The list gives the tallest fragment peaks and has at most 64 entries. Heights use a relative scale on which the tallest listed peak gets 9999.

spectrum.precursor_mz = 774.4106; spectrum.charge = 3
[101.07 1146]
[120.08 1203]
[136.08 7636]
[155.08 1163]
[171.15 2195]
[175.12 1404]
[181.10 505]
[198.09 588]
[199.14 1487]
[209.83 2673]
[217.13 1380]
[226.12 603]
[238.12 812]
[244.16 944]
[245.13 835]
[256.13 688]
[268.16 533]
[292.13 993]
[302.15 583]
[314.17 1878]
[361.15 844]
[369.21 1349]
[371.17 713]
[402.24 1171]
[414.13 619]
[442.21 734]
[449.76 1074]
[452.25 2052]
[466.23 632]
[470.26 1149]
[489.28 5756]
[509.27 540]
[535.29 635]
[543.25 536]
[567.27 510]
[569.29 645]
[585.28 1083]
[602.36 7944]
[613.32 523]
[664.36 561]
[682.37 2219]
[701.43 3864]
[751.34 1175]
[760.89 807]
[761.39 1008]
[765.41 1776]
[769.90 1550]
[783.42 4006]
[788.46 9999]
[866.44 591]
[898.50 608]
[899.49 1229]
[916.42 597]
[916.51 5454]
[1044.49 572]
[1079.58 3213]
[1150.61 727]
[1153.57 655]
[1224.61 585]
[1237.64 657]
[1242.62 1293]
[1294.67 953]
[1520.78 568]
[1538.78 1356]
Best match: IVDPGTLSPFGSAYQSVLSNIR
Probability correct: 0.99
Theoretical neutral mass: 2320.2063 Da | Precursor error: +1.6 ppm | Neutral mass: 2320.210 Da | Order not fixed by the main ion series: I1-S8, P9-F10, N20-I21
Fragment assignments: 175.12 y1; 402.24 y3; 489.28 y4; 602.36 y5; 701.43 y6; 788.46 y7; 916.51 y8; 1079.58 y9; 1150.61 y10; 1237.64 y11; 1294.67 y12; 1538.78 y14; 769.90 y14 2+; 783.42 b8; 1242.62 b13; 898.50 y8-H2O; 899.49 y8-NH3; 449.76 y8-H2O 2+; 1520.78 y14-H2O; 760.89 y14-H2O 2+; 761.39 y14-NH3 2+; 765.41 b8-H2O; 1153.57 b12-H2O; 1224.61 b13-H2O; 155.08 internal PG; 217.13 internal PF-CO; 238.12 internal PGT-H2O; 245.13 internal PF; 256.13 internal PGT; 292.13 internal YQ; 302.15 internal PFG; 369.21 internal PGTL; 101.07 immonium Q; 120.08 immonium F; 136.08 immonium Y

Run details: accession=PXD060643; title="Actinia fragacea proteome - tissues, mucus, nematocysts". The sample was prepared from Actinia fragacea. Experimental condition: extract: SDT buffer protein extract, trypsin digest. Enzyme used for proteolysis: trypsin. Instrument: Q Exactive HF.